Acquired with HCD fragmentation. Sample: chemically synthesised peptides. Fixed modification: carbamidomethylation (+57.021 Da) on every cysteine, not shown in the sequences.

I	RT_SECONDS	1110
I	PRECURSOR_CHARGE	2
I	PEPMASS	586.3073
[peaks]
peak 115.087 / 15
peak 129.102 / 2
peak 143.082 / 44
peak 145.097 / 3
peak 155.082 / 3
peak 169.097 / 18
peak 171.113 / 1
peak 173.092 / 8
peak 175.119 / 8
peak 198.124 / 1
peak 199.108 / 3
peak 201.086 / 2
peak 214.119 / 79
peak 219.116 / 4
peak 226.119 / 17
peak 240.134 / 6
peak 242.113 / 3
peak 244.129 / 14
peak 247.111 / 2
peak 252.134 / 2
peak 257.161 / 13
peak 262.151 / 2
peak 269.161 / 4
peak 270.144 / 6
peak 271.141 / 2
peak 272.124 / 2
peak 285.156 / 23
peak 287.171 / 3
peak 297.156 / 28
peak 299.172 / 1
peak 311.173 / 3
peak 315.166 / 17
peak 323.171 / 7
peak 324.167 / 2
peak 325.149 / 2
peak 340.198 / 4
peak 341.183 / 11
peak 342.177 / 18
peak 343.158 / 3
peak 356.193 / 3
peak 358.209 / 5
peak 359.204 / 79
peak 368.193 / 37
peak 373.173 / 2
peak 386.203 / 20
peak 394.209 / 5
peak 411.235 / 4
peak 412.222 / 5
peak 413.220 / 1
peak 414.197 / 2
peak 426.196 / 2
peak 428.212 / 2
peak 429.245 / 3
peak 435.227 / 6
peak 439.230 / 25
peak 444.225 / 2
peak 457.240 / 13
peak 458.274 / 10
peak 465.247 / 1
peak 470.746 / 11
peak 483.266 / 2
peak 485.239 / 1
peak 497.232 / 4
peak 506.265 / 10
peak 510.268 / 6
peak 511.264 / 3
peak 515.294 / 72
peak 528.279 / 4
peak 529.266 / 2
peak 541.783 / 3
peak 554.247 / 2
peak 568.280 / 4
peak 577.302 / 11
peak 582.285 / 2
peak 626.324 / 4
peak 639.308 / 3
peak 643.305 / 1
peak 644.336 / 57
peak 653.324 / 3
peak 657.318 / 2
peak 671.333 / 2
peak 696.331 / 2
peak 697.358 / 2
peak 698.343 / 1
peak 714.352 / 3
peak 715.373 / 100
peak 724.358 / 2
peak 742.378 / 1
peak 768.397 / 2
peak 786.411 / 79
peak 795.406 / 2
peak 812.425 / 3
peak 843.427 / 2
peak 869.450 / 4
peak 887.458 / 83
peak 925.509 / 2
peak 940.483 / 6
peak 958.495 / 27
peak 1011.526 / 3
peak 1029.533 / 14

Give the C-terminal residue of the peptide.
R, arginine.

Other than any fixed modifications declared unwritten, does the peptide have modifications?
No reportable modification.

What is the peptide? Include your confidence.
- AAAATAAEGVPSR (confidence 99%)

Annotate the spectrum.
175.12 y1; 262.15 y2; 359.20 y3; 458.27 y4; 515.29 y5; 644.34 y6; 715.37 y7; 786.41 y8; 887.46 y9; 958.50 y10; 1029.53 y11; 143.08 b2; 214.12 b3; 285.16 b4; 386.20 b5; 457.24 b6; 528.28 b7; 657.32 b8; 342.18 y3-NH3; 626.32 y6-H2O; 697.36 y7-H2O; 698.34 y7-NH3; 768.40 y8-H2O; 869.45 y9-H2O; 435.23 y9-H2O 2+; 940.48 y10-H2O; 470.75 y10-H2O 2+; 1011.53 y11-H2O; 506.27 y11-H2O 2+; 541.78 y12-H2O 2+; 368.19 b5-H2O; 439.23 b6-H2O; 510.27 b7-H2O; 639.31 b8-H2O; 696.33 b9-H2O; 795.41 b10-H2O; 115.09 a2; 257.16 a4; 358.21 a5; 429.25 a6; 577.30 prec-H2O 2+; 145.10 AT-CO internal; 155.08 AT-H2O internal; 173.09 AT internal; 201.09 AE internal; 226.12 AAT-H2O internal; 244.13 AAT internal; 272.12 AAE internal; 315.17 AAAT internal; 341.18 GVPS internal; 373.17 TAAE internal